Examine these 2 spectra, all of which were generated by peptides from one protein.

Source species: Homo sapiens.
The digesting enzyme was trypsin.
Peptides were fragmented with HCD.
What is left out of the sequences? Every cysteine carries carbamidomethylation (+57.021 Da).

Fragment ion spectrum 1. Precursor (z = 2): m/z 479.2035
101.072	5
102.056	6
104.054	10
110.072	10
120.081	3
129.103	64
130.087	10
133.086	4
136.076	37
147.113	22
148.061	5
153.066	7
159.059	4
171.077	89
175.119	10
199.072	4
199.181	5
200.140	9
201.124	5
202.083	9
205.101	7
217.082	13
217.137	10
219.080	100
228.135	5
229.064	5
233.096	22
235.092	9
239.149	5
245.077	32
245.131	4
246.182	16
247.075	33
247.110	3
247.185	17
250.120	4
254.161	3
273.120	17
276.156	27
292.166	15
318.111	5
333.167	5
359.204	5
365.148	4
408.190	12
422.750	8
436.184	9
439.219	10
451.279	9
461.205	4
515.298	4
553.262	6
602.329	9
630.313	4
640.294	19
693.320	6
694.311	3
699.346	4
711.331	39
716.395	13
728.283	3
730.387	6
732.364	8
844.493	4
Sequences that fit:
1. DMASNYKE (99%)
Matched peaks:
101.072	5	none
102.056	6	Imm-E
104.054	10	Imm-M
110.072	10	none
120.081	3	none
129.103	64	none
130.087	10	none
133.086	4	none
136.076	37	Imm-Y
147.113	22	none
148.061	5	y1
153.066	7	none
159.059	4	none
171.077	89	none
175.119	10	none
199.072	4	none
199.181	5	none
200.140	9	none
201.124	5	none
202.083	9	none
205.101	7	none
217.082	13	none
217.137	10	none
219.080	100	a2
228.135	5	none
229.064	5	b2-18
233.096	22	none
235.092	9	none
239.149	5	none
245.077	32	none
245.131	4	none
246.182	16	none
247.075	33	b2
247.110	3	none
247.185	17	none
250.120	4	none
254.161	3	none
273.120	17	int(ASN)
276.156	27	y2
292.166	15	none
318.111	5	b3
333.167	5	none
359.204	5	none
365.148	4	int(SNY)
408.190	12	none
422.750	8	none
436.184	9	int(ASNY)
439.219	10	y3
451.279	9	none
461.205	4	none
515.298	4	none
553.262	6	y4
602.329	9	none
630.313	4	none
640.294	19	y5
693.320	6	y6-18
694.311	3	y6-17
699.346	4	none
711.331	39	y6
716.395	13	none
728.283	3	none
730.387	6	none
732.364	8	none
844.493	4	none

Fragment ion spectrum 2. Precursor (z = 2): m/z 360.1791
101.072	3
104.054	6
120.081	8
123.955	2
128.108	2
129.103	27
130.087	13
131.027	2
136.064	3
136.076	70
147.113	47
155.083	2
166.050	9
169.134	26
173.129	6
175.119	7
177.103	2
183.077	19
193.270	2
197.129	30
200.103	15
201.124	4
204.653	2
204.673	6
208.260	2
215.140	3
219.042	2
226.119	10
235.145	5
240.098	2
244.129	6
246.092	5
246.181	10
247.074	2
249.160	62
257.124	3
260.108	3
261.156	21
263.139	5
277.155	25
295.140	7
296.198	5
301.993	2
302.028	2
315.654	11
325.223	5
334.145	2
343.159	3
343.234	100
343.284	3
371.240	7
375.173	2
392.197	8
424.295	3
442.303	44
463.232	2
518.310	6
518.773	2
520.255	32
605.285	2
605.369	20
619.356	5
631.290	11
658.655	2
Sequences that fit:
1. AQGAMNK (98%)
Matched peaks:
101.072	3	Imm-Q
104.054	6	Imm-M
120.081	8	none
123.955	2	none
128.108	2	none
129.103	27	y1-18
130.087	13	y1-17
131.027	2	none
136.064	3	none
136.076	70	none
147.113	47	y1
155.083	2	none
166.050	9	none
169.134	26	none
173.129	6	none
175.119	7	none
177.103	2	none
183.077	19	b2-17
193.270	2	none
197.129	30	none
200.103	15	b2
201.124	4	none
204.653	2	none
204.673	6	none
208.260	2	none
215.140	3	none
219.042	2	none
226.119	10	none
235.145	5	none
240.098	2	b3-17
244.129	6	y2-17
246.092	5	none
246.181	10	none
247.074	2	none
249.160	62	none
257.124	3	b3
260.108	3	int(GAM)
261.156	21	y2
263.139	5	none
277.155	25	none
295.140	7	none
296.198	5	none
301.993	2	none
302.028	2	none
315.654	11	none
325.223	5	none
334.145	2	none
343.159	3	none
343.234	100	none
343.284	3	none
371.240	7	none
375.173	2	y3-17
392.197	8	y3
424.295	3	none
442.303	44	none
463.232	2	y4
518.310	6	none
518.773	2	none
520.255	32	y5
605.285	2	none
605.369	20	none
619.356	5	none
631.290	11	y6-17
658.655	2	none

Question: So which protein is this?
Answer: Myoglobin (MB, P02144).

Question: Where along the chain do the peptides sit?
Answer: AQGAMNK (128-134), DMASNYKE (142-149).

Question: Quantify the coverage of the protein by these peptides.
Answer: They cover 10% of the protein, 15 of its 154 residues.